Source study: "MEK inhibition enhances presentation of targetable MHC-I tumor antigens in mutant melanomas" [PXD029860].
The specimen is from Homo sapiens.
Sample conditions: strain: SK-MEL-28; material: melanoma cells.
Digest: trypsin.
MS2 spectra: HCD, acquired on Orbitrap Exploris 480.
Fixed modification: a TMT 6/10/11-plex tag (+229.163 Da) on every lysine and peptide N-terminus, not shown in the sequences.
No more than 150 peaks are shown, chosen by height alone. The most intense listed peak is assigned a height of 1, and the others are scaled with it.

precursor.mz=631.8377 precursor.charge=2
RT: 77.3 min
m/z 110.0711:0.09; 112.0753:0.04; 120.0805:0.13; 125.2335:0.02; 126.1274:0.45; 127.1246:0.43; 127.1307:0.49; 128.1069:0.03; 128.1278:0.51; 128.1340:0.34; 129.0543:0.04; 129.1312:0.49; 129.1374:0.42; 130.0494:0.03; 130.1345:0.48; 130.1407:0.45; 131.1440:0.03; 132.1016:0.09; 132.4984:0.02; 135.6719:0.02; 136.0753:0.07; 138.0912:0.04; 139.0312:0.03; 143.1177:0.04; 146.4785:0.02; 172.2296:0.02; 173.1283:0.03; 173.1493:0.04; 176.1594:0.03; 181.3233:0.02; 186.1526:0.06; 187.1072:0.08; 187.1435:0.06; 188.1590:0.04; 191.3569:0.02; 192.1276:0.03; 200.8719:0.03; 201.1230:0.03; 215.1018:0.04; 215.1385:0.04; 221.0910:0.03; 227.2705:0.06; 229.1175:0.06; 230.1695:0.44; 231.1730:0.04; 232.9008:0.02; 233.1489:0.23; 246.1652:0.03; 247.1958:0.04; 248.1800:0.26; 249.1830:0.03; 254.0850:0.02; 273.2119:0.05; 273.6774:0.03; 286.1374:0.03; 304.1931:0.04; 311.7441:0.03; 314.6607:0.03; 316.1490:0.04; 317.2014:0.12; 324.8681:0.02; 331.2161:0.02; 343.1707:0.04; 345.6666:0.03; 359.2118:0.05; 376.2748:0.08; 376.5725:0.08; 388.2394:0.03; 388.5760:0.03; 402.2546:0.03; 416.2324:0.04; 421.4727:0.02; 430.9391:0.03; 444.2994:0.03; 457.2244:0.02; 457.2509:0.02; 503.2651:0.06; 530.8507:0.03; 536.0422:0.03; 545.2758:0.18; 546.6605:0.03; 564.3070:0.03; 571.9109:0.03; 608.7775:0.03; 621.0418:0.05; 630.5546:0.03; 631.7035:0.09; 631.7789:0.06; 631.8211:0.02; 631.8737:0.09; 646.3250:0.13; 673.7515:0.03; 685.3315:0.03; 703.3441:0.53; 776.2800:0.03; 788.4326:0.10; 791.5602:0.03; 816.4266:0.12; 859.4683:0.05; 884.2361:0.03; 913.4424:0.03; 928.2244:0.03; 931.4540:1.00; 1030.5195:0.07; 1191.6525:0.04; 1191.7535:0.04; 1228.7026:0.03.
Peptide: GEETGIDVTL, 0.99
Formula: C51[13C]4H92N11[15N]O21
Calculated mass: 1261.6605 Da
Explained intensity: 70%
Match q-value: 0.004
Source protein: Neuroblast differentiation-associated protein AHNAK (AHNAK, Q09666)
Position in protein: 446-455
Protein's organism: Homo sapiens
Residues whose order the peaks leave open: G1-E2
Fragment annotation: 126.1274 reporter ion, 127.1246 reporter ion, 127.1307 reporter ion, 128.1278 reporter ion, 128.1340 reporter ion, 129.1312 reporter ion, 129.1374 reporter ion, 130.1345 reporter ion, 130.1407 reporter ion, 131.1440 reporter ion, 132.1016 y1, 173.1283 int VT-28, 187.1072 int DV-28, 201.1230 int VT, 215.1018 int DV, 215.1385 y2-18, 229.1175 int ID, 230.1695 whole tag, 231.1730 whole tag 13C, 233.1489 y2, 286.1374 int GID, 316.1490 int DVT, 388.2394 a2, 416.2324 b2, 545.2758 b3, 646.3250 b4, 685.3315 b5-18, 703.3441 b5, 788.4326 a6, 816.4266 b6, 913.4424 b7-18, 931.4540 b7, 1030.5195 b8